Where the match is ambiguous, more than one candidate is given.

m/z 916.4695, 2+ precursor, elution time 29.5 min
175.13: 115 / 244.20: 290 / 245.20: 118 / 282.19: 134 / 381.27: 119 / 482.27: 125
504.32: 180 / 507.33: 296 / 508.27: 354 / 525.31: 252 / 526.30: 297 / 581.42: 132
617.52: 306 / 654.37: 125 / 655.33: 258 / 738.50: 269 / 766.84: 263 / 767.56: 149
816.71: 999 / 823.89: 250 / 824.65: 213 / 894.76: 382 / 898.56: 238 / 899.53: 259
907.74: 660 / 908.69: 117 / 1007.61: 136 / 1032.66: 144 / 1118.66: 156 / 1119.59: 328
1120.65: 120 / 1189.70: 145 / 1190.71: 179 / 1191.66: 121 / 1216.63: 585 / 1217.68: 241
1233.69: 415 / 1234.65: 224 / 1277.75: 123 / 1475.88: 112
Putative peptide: SLPTTVPESPNYRNTR
How sure: fairly confident, 90%
Mods: none
Chemical formula: C78H126N24O27
Backbone bonds with an ion: 4 of 15
From protein: La-related protein 1 (LARP1, Q6PKG0)
Precursor neutral mass: 1830.924 Da
Stretches of unproven order: S1-L2, P3-V6, P7-E8, S9-T15
Peak identities: 175.13 y1 | 381.27 b4-18 | 482.27 b5-18 | 504.32 y8^2+ | 581.42 b6-18 | 617.52 y10^2+ | 816.71 y14^2+ | 907.74 precursor-18^2+ | 1007.61 y8 | 1118.66 y9-18 | 1119.59 y9-17 | 1120.65 y9-17 isotope | 1216.63 y10-17 | 1217.68 y10-17 isotope | 1233.69 y10 | 1234.65 y10 isotope

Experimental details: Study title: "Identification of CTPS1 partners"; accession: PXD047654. Sample source (organism): Homo sapiens. The study asks which proteins associate with the CTP synthetase CTPS1. GFP-tagged CTPS1 or GFP alone was stably expressed in CTPS1-knockout HEK293T cells and pulled down with anti-GFP beads for interactor identification by LC-MS/MS, with four independent samples per bait. Experimental condition: strain: HEK293T; material: cells; extract: GFP-Trap immunoprecipitate, on-bead tryptic digest. Proteins were cut into peptides with trypsin. Fragmentation: HCD; instrument: Orbitrap Fusion. Fragment tolerance: 0.5 m/z.